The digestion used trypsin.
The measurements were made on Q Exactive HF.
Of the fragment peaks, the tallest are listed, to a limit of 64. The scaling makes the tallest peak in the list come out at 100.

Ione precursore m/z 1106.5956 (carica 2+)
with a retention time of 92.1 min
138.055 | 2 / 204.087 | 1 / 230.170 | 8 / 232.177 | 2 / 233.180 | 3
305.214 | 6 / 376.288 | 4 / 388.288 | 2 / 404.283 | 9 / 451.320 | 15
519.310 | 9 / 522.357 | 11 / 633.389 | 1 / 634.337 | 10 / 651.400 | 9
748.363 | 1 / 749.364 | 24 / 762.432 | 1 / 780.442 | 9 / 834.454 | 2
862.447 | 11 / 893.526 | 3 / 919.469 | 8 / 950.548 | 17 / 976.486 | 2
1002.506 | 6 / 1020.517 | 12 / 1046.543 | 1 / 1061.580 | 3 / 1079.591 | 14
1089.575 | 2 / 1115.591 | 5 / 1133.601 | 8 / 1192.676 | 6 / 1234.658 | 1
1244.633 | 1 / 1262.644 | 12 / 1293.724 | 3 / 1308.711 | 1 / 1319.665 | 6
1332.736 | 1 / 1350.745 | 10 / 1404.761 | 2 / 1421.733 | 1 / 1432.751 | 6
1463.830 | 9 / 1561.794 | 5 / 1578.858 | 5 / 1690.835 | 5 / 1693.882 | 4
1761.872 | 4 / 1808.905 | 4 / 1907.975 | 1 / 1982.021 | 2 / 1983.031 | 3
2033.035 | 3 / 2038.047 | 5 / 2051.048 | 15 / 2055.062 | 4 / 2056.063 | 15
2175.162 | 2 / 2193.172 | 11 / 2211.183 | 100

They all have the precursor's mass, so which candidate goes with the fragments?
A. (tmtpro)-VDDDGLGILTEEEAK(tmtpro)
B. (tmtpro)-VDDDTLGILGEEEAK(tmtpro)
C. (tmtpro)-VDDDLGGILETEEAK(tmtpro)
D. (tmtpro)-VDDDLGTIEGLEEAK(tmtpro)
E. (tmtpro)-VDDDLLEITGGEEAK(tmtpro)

Candidate D. Ion matches (b and y): 20 for A, 20 for B, 22 for C, 28 for D and 18 for E.

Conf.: 99%
Fragment matches:
- 451.320: y_1
- 522.357: y_2
- 651.400: y_3
- 780.442: y_4
- 893.526: y_5
- 950.548: y_6
- 1079.591: y_7
- 1192.676: y_8
- 1293.724: y_9
- 1350.745: y_10
- 1463.830: y_11
- 1578.858: y_12
- 1693.882: y_13
- 1808.905: y_14
- 404.283: b_1
- 519.310: b_2
- 634.337: b_3
- 749.364: b_4
- 862.447: b_5
- 919.469: b_6
- 1020.517: b_7
- 1133.601: b_8
- 1262.644: b_9
- 1319.665: b_10
- 1432.751: b_11
- 1561.794: b_12
- 1690.835: b_13
- 1761.872: b_14
- 633.389: y_3-H2O
- 762.432: y_4-H2O
- 1061.580: y_7-H2O
- 1332.736: y_10-H2O
- 1002.506: b_7-H2O
- 1115.591: b_8-H2O
- 1244.633: b_9-H2O
- 376.288: a_1
- 834.454: a_5
- 1404.761: a_11
- 305.214: intact tag